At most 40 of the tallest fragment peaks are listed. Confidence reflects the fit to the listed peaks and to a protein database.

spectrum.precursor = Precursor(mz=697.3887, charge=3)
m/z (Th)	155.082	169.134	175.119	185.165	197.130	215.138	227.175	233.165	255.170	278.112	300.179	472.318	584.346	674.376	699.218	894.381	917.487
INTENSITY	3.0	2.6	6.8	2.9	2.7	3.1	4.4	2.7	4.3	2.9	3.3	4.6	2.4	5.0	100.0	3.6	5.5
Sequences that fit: unidentified
Observed mass: 2089.144 Da

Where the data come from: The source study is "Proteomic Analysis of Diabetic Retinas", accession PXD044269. Source organism: Mus musculus. Sample conditions: strain: C57BL/6J; material: retina; extract: global proteome (no glycan enrichment). Proteolytic enzyme: trypsin. Recorded with HCD fragmentation (instrument: LTQ Orbitrap Velos).